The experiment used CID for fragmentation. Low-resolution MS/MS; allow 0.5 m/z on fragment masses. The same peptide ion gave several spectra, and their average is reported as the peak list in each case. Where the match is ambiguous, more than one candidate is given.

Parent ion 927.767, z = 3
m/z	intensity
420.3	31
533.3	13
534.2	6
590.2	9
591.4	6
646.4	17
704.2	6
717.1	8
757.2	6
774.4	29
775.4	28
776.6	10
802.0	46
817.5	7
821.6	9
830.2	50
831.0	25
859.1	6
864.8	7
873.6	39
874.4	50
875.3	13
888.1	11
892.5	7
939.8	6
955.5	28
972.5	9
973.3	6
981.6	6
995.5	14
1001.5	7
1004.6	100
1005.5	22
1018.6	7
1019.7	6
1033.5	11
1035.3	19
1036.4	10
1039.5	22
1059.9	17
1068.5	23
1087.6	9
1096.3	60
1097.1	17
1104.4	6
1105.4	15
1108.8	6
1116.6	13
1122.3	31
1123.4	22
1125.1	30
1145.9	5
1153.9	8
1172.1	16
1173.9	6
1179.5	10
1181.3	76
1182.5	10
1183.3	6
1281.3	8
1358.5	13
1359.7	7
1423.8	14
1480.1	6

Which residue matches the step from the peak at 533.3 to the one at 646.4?
It works out to 113.1, which fits leucine or isoleucine (L/I) (residue mass 113.1).

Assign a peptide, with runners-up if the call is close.
ATGM[+15.9949]NVNAM[+15.9949]LSGPM[+15.9949]GGDQQVGALISEGK (99%)

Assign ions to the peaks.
{"b24 2+": 1181.3, "y22 2+": 1096.3, "y18 2+": 874.4, "y17 2+": 830.2, "y16 2+": 802.0, "y9": 873.6, "b11": 1122.3, "y4": 420.3, "b23 2+": 1125.1, "y8": 774.4, "b22 2+": 1068.5, "b11 iso1": 1123.4, "y21 2+": 1039.5, "b10": 1035.3, "y6": 646.4, "b11-NH3": 1105.4, "b14": 1423.8, "y5": 533.3, "y14": 1358.5, "b12": 1179.5, "b10 iso1": 1036.4, "y17-H2O 2+": 821.6, "b6": 590.2, "y22-H2O 2+": 1087.6, "b10-NH3": 1018.6, "y14 iso1": 1359.7, "y10": 1001.5, "b11-H2O": 1104.4, "y5 iso1": 534.2, "b7": 704.2}

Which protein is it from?
Methylglyoxal synthase (mgsA, P0A731), residues 55 to 82.